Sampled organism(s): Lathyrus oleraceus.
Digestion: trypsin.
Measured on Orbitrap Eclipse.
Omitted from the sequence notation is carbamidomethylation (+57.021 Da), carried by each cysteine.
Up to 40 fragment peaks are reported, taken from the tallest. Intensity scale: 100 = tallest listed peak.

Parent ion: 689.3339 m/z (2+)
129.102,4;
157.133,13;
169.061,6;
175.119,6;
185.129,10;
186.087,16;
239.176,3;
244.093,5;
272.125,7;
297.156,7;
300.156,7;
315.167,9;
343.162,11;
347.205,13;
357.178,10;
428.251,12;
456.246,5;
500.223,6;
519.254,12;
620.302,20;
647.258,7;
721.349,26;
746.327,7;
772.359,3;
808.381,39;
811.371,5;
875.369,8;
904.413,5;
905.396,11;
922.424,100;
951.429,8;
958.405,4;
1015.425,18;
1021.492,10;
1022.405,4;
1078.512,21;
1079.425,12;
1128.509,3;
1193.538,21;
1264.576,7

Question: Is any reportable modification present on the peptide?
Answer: Yes. What should be reported: deamidation on N11.

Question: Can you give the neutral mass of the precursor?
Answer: 1376.653 Da, calculated as (m/z − 1.00728) × 2.

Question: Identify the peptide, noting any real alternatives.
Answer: {"IADGVNSTTGN(deam)ATR": "very strong, 98%"}

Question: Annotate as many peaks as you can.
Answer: [(175.119, "y1"), (347.205, "y3"), (519.254, "y5"), (620.302, "y6"), (721.349, "y7"), (808.381, "y8"), (922.424, "y9"), (1021.492, "y10"), (1078.512, "y11"), (1193.538, "y12"), (1264.576, "y13"), (185.129, "b2"), (300.156, "b3"), (357.178, "b4"), (456.246, "b5"), (904.413, "y9-H2O"), (905.396, "y9-NH3"), (157.133, "a2"), (428.251, "a5"), (244.093, "internal ADG"), (272.125, "internal DGV"), (343.162, "internal ADGV")]

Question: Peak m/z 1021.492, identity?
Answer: At m/z 1021.492: y10, corresponding to the last 10 residues (VNSTTGNATR), charge 1+.

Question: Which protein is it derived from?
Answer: Thylakoid lumenal 15 kDa protein 1, chloroplastic (KIW84_053625, A0A9D4WT81, Pisum sativum), residues 200 to 213.

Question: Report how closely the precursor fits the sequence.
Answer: theoretical_mz=689.3339; error=0.0 ppm.

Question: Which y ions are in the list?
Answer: y1, y3, y5, y6, y7, y8, y9, y10, y11, y12 and y13.